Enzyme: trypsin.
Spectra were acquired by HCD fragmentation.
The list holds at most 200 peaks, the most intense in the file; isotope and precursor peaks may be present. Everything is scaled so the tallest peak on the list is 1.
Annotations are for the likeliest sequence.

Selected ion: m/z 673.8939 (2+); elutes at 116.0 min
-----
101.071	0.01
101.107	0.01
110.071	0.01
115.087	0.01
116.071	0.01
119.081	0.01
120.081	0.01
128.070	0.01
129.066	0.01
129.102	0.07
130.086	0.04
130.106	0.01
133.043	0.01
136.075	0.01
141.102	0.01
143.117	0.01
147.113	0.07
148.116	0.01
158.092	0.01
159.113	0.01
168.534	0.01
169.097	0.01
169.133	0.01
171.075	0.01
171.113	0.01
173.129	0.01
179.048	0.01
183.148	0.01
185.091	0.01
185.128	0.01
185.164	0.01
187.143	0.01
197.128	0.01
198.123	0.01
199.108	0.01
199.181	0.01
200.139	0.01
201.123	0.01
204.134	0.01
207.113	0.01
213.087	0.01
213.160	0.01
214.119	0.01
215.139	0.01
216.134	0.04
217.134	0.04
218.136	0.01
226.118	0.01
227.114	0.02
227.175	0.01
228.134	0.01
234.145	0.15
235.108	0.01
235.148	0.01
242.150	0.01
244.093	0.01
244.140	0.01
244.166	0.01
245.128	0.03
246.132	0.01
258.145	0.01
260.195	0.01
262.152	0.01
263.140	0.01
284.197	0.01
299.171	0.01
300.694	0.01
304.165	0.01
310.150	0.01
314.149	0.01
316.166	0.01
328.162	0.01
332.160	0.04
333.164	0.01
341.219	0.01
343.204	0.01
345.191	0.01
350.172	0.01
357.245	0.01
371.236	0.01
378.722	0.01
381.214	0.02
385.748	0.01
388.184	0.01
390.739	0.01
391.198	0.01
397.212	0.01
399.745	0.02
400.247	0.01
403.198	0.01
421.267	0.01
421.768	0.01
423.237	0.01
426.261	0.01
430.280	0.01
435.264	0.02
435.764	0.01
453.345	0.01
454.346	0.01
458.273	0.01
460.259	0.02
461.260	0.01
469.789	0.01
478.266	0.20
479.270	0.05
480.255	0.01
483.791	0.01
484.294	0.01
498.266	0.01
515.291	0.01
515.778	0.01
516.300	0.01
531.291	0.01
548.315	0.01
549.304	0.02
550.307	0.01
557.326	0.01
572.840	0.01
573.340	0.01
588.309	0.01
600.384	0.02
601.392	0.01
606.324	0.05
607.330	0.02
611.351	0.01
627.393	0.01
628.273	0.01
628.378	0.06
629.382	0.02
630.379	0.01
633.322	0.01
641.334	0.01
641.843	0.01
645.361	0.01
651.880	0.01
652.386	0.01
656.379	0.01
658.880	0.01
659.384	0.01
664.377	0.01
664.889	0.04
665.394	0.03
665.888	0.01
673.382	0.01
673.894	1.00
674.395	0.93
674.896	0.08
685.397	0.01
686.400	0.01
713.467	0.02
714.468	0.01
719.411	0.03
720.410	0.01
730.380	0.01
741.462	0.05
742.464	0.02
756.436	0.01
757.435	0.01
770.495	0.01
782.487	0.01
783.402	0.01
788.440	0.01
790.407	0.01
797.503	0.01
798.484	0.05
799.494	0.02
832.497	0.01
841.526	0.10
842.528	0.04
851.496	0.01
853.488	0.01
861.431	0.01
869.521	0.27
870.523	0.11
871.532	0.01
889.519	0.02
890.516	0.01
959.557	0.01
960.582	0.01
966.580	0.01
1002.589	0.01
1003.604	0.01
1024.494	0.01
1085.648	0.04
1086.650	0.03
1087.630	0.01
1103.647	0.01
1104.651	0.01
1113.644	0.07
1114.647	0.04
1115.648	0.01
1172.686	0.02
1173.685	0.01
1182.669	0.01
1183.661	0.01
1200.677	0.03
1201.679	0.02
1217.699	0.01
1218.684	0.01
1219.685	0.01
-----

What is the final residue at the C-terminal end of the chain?
Lysine, i.e. K.

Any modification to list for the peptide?
No, there is none to report.

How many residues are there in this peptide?
13 residues.

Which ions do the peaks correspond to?
147.113 (y1), 234.145 (y2), 381.214 (y3), 478.266 (y4), 549.304 (y5), 606.324 (y6), 719.411 (y7), 832.497 (y8), 889.519 (y9), 1103.647 (y11), 244.140 (b2), 345.191 (b3), 458.273 (b4), 515.291 (b5), 628.378 (b6), 741.462 (b7), 371.236 (b7++), 798.484 (b8), 399.745 (b8++), 869.521 (b9), 435.264 (b9++), 966.580 (b10), 483.791 (b10++), 1113.644 (b11), 557.326 (b11++), 1200.677 (b12), 129.102 (y1-H2O), 130.086 (y1-NH3), 216.134 (y2-H2O), 460.259 (y4-H2O), 531.291 (y5-H2O), 588.309 (y6-H2O), 227.114 (b2-NH3), 328.162 (b3-NH3), 498.266 (b5-NH3), 611.351 (b6-NH3), 390.739 (b8-H2O++), 426.261 (b9-H2O++), 548.315 (b11-H2O++), 1182.669 (b12-H2O), 430.280 (a4), 600.384 (a6), 713.467 (a7), 841.526 (a9), 1085.648 (a11), 1172.686 (a12), 664.889 (precursor-H2O++), 673.894 (precursor++), 101.071 (int GA-CO), 129.066 (int GA), 141.102 (int AP-CO), 143.117 (int IG-CO), 169.097 (int AP), 171.113 (int IG), 187.143 (int TI-CO), 197.128 (int TI-H2O), 199.181 (int II-CO), 207.113 (int FS-CO), 215.139 (int TI), 217.134 (int PF-CO), 226.118 (int GAP), 227.175 (int II), 235.108 (int FS), 242.150 (int IGA), 245.128 (int PF), 284.197 (int IGI), 314.149 (int PFS-H2O), 316.166 (int APF), 332.160 (int PFS), 341.219 (int GIIG), 403.198 (int APFS), 101.107 (K immonium), 120.081 (F immonium), 130.106 (y1-H2O M+1), 148.116 (y1 M+1), 218.136 (int PF-CO M+1), 235.148 (y2 M+1), 246.132 (int PF M+1), 333.164 (int PFS M+1), 400.247 (b8++ M+1), 435.764 (b9++ M+1), 461.260 (y4-H2O M+1), 479.270 (y4 M+1), 484.294 (b10++ M+1), 550.307 (y5 M+1), 601.392 (a6 M+1), 607.330 (y6 M+1), 629.382 (b6 M+1), 665.394 (precursor-H2O++ M+1), 674.395 (precursor++ M+1), 674.896 (precursor++ M+2), 714.468 (a7 M+1), 720.410 (y7 M+1), 742.464 (b7 M+1), 799.494 (b8 M+1), 842.528 (a9 M+1), 870.523 (b9 M+1), 871.532 (b9 M+2), 890.516 (y9 M+1), 1086.650 (a11 M+1), 1104.651 (y11 M+1), 1114.647 (b11 M+1), 1115.648 (b11 M+2), 1173.685 (a12 M+1), 1201.679 (b12 M+1)

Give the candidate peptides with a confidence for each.
- SRTIGIIGAPFSK, probability 0.99

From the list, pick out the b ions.
b2, b3, b4, b5, b6, b7, b8, b9, b10, b11 and b12.